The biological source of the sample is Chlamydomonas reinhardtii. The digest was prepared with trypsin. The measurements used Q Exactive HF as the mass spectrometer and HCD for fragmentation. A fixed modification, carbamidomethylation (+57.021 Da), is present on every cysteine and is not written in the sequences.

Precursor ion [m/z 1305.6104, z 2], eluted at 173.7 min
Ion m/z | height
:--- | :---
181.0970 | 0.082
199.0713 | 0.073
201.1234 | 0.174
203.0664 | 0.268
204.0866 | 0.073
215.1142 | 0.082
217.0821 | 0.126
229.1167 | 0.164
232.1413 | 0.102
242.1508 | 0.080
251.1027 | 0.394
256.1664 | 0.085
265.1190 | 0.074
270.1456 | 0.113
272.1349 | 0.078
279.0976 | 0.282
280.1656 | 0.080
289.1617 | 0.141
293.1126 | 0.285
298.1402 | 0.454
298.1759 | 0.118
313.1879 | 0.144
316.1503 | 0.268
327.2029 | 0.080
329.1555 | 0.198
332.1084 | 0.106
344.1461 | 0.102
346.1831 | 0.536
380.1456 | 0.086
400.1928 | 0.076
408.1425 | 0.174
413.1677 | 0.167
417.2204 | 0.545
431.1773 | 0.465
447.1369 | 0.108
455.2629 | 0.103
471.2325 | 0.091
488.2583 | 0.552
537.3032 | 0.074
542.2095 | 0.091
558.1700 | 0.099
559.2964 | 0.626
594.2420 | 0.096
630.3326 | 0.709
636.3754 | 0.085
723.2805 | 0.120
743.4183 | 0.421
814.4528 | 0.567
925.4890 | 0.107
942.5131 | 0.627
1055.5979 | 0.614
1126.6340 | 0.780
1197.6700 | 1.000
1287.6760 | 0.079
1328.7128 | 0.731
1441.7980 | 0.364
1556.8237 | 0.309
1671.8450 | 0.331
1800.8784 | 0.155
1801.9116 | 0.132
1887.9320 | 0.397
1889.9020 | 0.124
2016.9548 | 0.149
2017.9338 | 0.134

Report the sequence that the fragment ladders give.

Neutral precursor mass: 2609.206 Da, from m/z 1305.6104 at charge 2+.

y ions read from the C-terminal end; the starting point is water plus a proton (19.018):
y2 232.1413: +213.1235 = a gap that fits G + R, or N + V (order open)
y3 289.1617: +57.0204 = G
y4 346.1831: +57.0214 = G
y5 417.2204: +71.0373 = A
y6 488.2583: +71.0379 = A
y7 559.2964: +71.0381 = A
y8 630.3326: +71.0362 = A
y9 743.4183: +113.0857 = L/I
y10 814.4528: +71.0345 = A
y11 942.5131: +128.0603 = Q
y12 1055.5979: +113.0848 = L/I
y13 1126.6340: +71.0361 = A
y14 1197.6700: +71.0360 = A
y15 1328.7128: +131.0428 = M
y16 1441.7980: +113.0852 = L/I
y17 1556.8237: +115.0257 = D
y18 1671.8450: +115.0213 = D
y19 1800.8784: +129.0334 = E
y21 2016.9548: +216.0764 = a gap that fits D + T, or E + S (order open)
Difference between MH+ and the last y ion: 593.26 = a gap of unknown composition

b ions in order from the N-terminus, measured from a proton (1.007):
b2 203.0664: +202.0591 = a gap that fits A + M, or D + S (order open)
b3 316.1503: +113.0839 = L/I
b4 431.1773: +115.0270 = D
b5 594.2420: +163.0647 = Y
b6 723.2805: +129.0385 = E

Given the precursor mass, the b ion at 723.2805 and the y ion at 1800.8784 break bonds that are 87.06 apart: S

Reading, N- to C-terminus: [202.0591 Da]LDYESEDDLMAALQALAAAAGG[213.1235 Da] (unresolved stretches are given as masses). L stands for leucine or isoleucine, which have the same mass.

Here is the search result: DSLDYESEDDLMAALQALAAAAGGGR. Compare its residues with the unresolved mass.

202.0591 = DS (calculated 202.059)
213.1235 = GR (calculated 213.123)
Total: 2609.192 Da calculated, 2609.206 Da from the precursor.

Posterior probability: 0.99
Annotated peaks: internal ES-18 = 199.0713; internal SL = 201.1234; b2 = 203.0664; y2-17 = 215.1142; internal ES = 217.0821; internal LD = 229.1167; y2 = 232.1413; internal LQ = 242.1508; internal DY-28 = 251.1027; internal AAL = 256.1664; internal YE-28 = 265.1190; y3-17 = 272.1349; internal DY = 279.0976; y3 = 289.1617; internal YE = 293.1126; b3-18 = 298.1402; internal ALQ = 313.1879; b3 = 316.1503; internal ALAA = 327.2029; y4-17 = 329.1555; internal SED = 332.1084; internal DDL = 344.1461; y4 = 346.1831; internal YES = 380.1456; y5-17 = 400.1928; internal DYE = 408.1425; b4-18 = 413.1677; y5 = 417.2204; b4 = 431.1773; internal SEDD = 447.1369; y6-17 = 471.2325; y6 = 488.2583; y7 = 559.2964; b5 = 594.2420; y8 = 630.3326; b6 = 723.2805; y9 = 743.4183; y10 = 814.4528; y11-17 = 925.4890; y11 = 942.5131; y12 = 1055.5979; y13 = 1126.6340; y14 = 1197.6700; y15 = 1328.7128; y16 = 1441.7980; y17 = 1556.8237; y18 = 1671.8450; y19 = 1800.8784; y20 = 1887.9320; y21 = 2016.9548